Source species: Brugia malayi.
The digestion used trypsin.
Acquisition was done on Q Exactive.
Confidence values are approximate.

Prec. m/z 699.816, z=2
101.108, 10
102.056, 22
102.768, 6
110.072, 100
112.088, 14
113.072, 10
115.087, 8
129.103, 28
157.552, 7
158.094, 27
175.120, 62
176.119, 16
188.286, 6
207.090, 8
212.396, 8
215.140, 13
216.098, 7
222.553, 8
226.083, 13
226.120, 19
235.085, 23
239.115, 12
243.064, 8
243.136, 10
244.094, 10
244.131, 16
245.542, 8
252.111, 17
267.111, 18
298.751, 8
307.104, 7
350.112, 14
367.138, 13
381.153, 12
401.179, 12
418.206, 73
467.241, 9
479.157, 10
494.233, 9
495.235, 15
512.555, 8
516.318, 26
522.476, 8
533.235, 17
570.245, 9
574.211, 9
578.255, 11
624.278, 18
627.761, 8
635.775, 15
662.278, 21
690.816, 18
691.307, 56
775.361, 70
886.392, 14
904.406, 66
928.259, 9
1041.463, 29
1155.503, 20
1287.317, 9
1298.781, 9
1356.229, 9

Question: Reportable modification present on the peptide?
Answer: Modifications to report: none.

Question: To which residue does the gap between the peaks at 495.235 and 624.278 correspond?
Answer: A difference of 129.043 is observed; it matches glutamate (E), residue mass 129.043.

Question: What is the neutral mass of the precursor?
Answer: Subtract 1.00728 from the m/z and multiply the result by 2: 1397.617 Da.

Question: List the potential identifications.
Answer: KDNHELEDNER
Confidence: confident, 99%

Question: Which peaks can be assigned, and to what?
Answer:
| m/z | ion |
|---|---|
| 101.108 | a1 |
| 102.056 | imm. E |
| 110.072 | imm. H |
| 112.088 | imm. R-NH3 |
| 158.094 | y1-NH3 |
| 175.120 | y1 |
| 215.140 | internal EL-CO |
| 216.098 | internal NE-CO |
| 226.083 | internal NE-H2O |
| 226.120 | b2-H2O |
| 239.115 | internal HE-CO |
| 243.136 | internal EL |
| 244.094 | internal NE |
| 244.131 | b2 |
| 252.111 | internal NH |
| 267.111 | internal HE |
| 367.138 | internal DNH |
| 381.153 | internal NHE |
| 401.179 | y3-NH3 |
| 418.206 | y3 |
| 467.241 | a4 |
| 495.235 | b4 |
| 533.235 | y4 |
| 578.255 | y9++ |
| 624.278 | b5 |
| 635.775 | y10++ |
| 662.278 | y5 |
| 690.816 | precursor-H2O++ |
| 691.307 | precursor-NH3++ |
| 775.361 | y6 |
| 886.392 | y7-H2O |
| 904.406 | y7 |
| 1041.463 | y8 |
| 1155.503 | y9 |

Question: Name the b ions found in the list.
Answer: b2, b4 and b5.